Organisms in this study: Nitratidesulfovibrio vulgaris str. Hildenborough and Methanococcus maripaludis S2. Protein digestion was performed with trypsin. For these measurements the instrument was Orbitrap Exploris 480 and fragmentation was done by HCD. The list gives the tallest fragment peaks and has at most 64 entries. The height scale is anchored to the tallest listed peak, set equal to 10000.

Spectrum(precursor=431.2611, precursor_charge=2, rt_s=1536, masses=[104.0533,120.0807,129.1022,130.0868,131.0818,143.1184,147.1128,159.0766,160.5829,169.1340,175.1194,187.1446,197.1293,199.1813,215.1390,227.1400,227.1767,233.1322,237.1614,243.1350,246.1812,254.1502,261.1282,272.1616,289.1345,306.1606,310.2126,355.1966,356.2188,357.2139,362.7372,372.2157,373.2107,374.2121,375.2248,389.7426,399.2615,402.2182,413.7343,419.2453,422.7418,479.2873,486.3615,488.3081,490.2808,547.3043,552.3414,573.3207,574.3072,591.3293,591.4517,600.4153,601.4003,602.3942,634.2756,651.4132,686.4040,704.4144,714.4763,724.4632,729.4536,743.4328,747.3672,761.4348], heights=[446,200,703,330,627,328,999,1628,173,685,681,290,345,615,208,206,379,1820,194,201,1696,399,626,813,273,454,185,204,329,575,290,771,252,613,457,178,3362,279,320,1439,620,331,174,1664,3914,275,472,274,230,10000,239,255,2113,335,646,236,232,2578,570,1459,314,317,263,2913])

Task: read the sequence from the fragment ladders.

Precursor m/z 431.2611, charge 2+, neutral mass 860.508 Da.

The y series goes from the C-terminus, and its starting value is water plus a proton (19.018):
y1 147.1128: +128.0950 = K
y2 246.1812: +99.0684 = V
y3 375.2248: +129.0436 = E
y4 488.3081: +113.0833 = L/I
y6 714.4763: +226.1682 = a mass that would fit L/I + L/I
Remaining mass between the last y ion and MH+: 147.04 = M(+15.99)

With a proton (1.007) as the starting point, the b ladder from the N-terminus reads:
b2 261.1282: +260.1209 = a gap (could be L/I + M(+15.99), or P + Y, in either order)
b3 374.2121: +113.0839 = L/I

Given the precursor mass, the b ion at 261.1282 and the y ion at 714.4763 break bonds that are 113.08 apart: L/I

Matched peptide: M[Oxidation]LLLEVK. Calculated mass: 860.504 Da. These steps cannot tell L from I.

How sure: 0.99
Identified fragments: {"104.0533": "M immonium", "129.1022": "y1-H2O", "130.0868": "y1-NH3", "147.1128": "y1", "197.1293": "b2-CH4SO", "233.1322": "a2", "246.1812": "y2", "261.1282": "b2", "310.2126": "b3-CH4SO", "356.2188": "internal LLE", "357.2139": "y3-H2O", "374.2121": "b3", "375.2248": "y3", "399.2615": "p-CH4SO++", "422.7418": "p-NH3++", "488.3081": "y4", "552.3414": "b5-CH4SO", "651.4132": "b6-CH4SO", "714.4763": "y6"}
Likely co-fragmented peptide: TGLTALMR (2+, m/z 431.75): b2 159.0766, y1 175.1194, b3 272.1616, y2 306.1606, b4 373.2107, y3 419.2453, y4 490.2808, y5 591.3293, y6 704.4144, y7 761.4348